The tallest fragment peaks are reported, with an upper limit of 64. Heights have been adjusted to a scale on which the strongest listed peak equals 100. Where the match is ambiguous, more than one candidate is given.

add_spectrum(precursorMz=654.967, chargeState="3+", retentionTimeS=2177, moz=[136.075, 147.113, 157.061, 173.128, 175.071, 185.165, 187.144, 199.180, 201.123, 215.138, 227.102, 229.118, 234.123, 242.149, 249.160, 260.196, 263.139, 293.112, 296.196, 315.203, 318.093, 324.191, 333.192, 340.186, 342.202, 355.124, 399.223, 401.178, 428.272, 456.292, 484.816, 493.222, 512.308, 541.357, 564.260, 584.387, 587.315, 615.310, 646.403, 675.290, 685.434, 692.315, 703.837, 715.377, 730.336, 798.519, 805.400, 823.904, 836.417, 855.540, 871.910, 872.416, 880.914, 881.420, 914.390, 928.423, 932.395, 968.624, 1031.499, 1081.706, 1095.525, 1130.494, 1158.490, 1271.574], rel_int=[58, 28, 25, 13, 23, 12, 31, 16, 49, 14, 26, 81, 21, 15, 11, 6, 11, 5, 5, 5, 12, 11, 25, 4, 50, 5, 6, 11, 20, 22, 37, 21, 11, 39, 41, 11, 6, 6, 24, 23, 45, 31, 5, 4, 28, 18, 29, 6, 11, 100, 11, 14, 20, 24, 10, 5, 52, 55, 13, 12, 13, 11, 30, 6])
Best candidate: SDDTLREDPELQAC(cam)WK 0.99
Modifications: carbamidomethylation on C14
Molecular formula: C82H127N23O31S
Monoisotopic mass: 1961.8789 Da
Share of listed intensity explained: 32%
Backbone bonds with an ion: 9 of 15
Neutral mass: 1961.879 Da
Fragment annotation:
b8	932.395
y4	564.260
y5	692.315
b10	1158.490
y6	805.400
y1	147.113
y2	333.192
y14++ isotope	881.420
a2	175.071
y5-NH3	675.290
y3	493.222
y14++	880.914
y14-H2O++ isotope	872.416
y8	1031.499
b3	318.093
y14-H2O++	871.910
a10	1130.494
RED internal	401.178
b8-H2O	914.390
b11	1271.574
PEL internal	340.186

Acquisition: The enzyme used for digestion was trypsin. Note that the instrument was Q Exactive HF.